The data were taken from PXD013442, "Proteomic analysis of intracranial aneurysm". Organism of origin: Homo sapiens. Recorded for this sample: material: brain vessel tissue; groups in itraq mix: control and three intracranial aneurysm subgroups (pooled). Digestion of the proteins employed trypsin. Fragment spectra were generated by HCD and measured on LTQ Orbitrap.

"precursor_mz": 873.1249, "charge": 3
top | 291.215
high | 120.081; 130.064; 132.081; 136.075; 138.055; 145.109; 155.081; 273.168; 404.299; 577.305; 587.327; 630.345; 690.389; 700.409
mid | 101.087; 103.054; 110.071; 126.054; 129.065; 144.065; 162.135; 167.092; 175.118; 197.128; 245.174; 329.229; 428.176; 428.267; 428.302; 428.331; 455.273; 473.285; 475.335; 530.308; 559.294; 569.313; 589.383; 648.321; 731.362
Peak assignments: 291.215 [y1 +K[iTRAQ4plex]]; 404.299 [y2 +L]; 475.335 [y3 +A]; 589.383 [y4 +N]; 530.308 [y8++]; 630.345 [y10++ +AE]; 273.168 [b1 +[iTRAQ4plex]-Q]; 473.285 [b3 +IS]; 587.327 [b4 +N]; 700.409 [b5 +L]; 455.273 [b3-H2O]; 569.313 [b4-H2O]; 245.174 [a1]; 145.109 [cleaved tag]
Assignment: [iTRAQ4plex]-QISNLQQSISDAEQRGENALK[iTRAQ4plex] (confident, 99%)
Chemical formula: C103[13C]6H185N33[15N]2O39
Error: -7.0 ppm
Explained intensity: 47%
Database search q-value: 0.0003
Organism: Homo sapiens